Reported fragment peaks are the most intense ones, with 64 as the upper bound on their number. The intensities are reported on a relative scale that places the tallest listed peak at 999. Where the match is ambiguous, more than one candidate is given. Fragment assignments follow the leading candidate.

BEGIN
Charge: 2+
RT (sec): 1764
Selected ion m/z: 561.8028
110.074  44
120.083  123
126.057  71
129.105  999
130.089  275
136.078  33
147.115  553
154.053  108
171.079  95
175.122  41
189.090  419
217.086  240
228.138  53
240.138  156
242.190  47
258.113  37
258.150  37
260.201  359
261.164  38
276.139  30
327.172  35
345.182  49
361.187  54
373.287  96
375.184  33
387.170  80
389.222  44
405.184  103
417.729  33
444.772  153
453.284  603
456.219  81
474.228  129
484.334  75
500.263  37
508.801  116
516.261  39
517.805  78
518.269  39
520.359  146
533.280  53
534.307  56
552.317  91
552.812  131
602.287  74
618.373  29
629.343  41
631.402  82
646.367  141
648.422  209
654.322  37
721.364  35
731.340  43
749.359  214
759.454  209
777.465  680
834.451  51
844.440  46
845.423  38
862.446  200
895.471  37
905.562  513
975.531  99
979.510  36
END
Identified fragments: 147.115 (y1 +K), 260.201 (y2 +L), 373.287 (y3 +L), 520.359 (y4 +F), 648.422 (y5 +Q), 777.465 (y6 +E), 905.562 (y7 +K), 453.284 (y7(2+)), 517.805 (y8(2+) +E), 217.086 (b2 +SE), 345.182 (b3 +K), 474.228 (b4 +E), 602.287 (b5 +Q), 749.359 (b6 +F), 375.184 (b6(2+)), 862.446 (b7 +L), 975.531 (b8 +L), 129.105 (y1-18), 130.089 (y1-17), 242.190 (y2-18), 759.454 (y6-18), 444.772 (y7-17(2+)), 508.801 (y8-18(2+)), 327.172 (b3-18), 456.219 (b4-18), 844.440 (b7-18), 845.423 (b7-17), 189.090 (a2), 721.364 (a6), 834.451 (a7), 552.317 (prec-18(2+)), 552.812 (prec-17(2+)), 240.138 (internal-EK-18), 258.113 (internal-EQ), 258.150 (internal-EK), 261.164 (internal-FL), 276.139 (internal-QF), 387.170 (internal-EQF-18), 389.222 (internal-QFL), 405.184 (internal-EQF), 518.269 (internal-EQFL), 533.280 (internal-KEQF), 120.083 (immonium F)
Likeliest peptide: SEKEQFLLK with an M+1 precursor (confidence 0.90)
Chemical formula: C51H84N12O16 | Calculated monoisotopic mass: 1120.6128 Da | Intensity explained: 87% | Stretches of unproven order: none

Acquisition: The specimen is from Homo sapiens. Digestion was done with trypsin. Fragmentation = HCD.